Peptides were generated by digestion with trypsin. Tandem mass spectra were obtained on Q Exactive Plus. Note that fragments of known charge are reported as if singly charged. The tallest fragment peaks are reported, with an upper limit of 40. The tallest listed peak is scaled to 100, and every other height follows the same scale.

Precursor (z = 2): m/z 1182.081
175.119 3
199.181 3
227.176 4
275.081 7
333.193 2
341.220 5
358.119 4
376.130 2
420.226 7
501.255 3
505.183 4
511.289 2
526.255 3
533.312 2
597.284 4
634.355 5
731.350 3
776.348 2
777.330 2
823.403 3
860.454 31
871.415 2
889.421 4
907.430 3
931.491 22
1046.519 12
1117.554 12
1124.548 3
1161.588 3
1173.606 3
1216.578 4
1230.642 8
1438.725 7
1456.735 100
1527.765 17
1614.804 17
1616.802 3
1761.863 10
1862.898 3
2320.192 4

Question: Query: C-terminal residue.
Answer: K, lysine.

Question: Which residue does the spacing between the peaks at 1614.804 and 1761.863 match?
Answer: Measured gap 147.059 versus residue mass 147.068: a match to phenylalanine (F).

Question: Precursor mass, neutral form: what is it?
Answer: 2362.147 Da; that is (m/z − 1.00728) times 2.

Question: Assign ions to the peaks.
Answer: 333.193 y2 +WK | 420.226 y3 +S | 533.312 y4 +L | 634.355 y5 +T | 860.454 y7 +PE | 931.491 y8 +A | 1046.519 y9 +D | 1117.554 y10 +A | 1230.642 y11 +L | 1456.735 y13 +PE | 1527.765 y14 +A | 1614.804 y15 +S | 1761.863 y16 +F | 1862.898 y17 +T | 227.176 b2 +LI | 341.220 b3 +N | 501.255 b4 +C(+57.02) | 907.430 b8 | 1438.725 y13-H2O | 731.350 b6-H2O | 889.421 b8-H2O | 199.181 a2 | 275.081 internal-NC(+57.02) | 358.119 internal-NC(+57.02)T-H2O | 376.130 internal-NC(+57.02)T | 526.255 internal-PELAD

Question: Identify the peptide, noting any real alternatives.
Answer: LINC(+57.02)TFSAPELADAPETLSWK
Est. probability: 0.99

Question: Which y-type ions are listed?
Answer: y2, y3, y4, y5, y7, y8, y9, y10, y11, y13, y14, y15, y16 and y17.

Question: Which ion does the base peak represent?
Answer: The ion y13 gives the peak at m/z 1456.735; it corresponds to the last 13 residues (PELADAPETLSWK), charge 1+.

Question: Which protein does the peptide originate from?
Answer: Ribosomal RNA large subunit methyltransferase G (rlmG, A0A427KRH4), residues 173 to 193.

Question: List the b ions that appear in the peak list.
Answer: b2, b3, b4 and b8.